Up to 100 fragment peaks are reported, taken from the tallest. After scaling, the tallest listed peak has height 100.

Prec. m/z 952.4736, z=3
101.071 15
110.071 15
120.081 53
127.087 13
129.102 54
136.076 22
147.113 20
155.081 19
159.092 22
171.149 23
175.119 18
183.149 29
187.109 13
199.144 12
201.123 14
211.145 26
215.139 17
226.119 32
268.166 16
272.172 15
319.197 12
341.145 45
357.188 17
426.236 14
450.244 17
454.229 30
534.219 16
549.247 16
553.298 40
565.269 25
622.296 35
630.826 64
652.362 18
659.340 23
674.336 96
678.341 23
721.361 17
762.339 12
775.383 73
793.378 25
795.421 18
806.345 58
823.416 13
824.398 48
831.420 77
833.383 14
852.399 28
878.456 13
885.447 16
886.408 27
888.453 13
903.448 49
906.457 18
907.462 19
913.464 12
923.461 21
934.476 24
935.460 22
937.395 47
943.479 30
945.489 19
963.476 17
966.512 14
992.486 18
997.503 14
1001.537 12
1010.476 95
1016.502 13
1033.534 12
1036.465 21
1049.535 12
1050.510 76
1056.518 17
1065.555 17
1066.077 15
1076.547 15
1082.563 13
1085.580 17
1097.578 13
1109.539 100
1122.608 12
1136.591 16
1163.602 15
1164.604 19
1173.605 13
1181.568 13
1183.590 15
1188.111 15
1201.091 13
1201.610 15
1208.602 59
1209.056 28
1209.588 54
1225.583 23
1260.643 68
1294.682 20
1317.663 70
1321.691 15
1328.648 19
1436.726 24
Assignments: {"Imm-Q": 101.071, "Imm-F": 120.081, "y1-H2O": 129.102, "Imm-Y": 136.076, "y1": 147.113, "a2": 171.149, "b2": 199.144, "y2-NH3": 201.123, "b3-H2O": 268.166, "y3": 319.197, "b5-H2O": 426.236, "y11^2": 630.826, "y12^2": 659.340, "y6": 674.336, "b7": 678.341, "y7": 775.383, "b8": 793.378, "a9": 878.456, "y8-NH3": 886.408, "b9-H2O": 888.453, "y8": 903.448, "b9": 906.457, "b9 M+1": 907.462, "b10": 963.476, "y9": 1050.510, "y10": 1163.602, "y10 M+1": 1164.604, "b12": 1225.583, "y11": 1260.643, "y12": 1317.663}
Match: VVSSAYADLGFDVDVGPLFQTPEETAK - near certain, 99%
Modifications: none
Formula: C129H195N29O44
Calculated monoisotopic mass: 2854.3913 Da
Share of listed intensity explained: 37%
Cleavages seen: 15 of 26
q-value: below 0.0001
Stretches of unproven order: S3-A7, F11-D12, V13-V15, P22-E24, T25-A26

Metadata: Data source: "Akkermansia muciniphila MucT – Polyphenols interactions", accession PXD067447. The sample comes from Akkermansia muciniphila ATCC BAA-835. Digestion enzyme: trypsin. Setup: Orbitrap Exploris 480, HCD.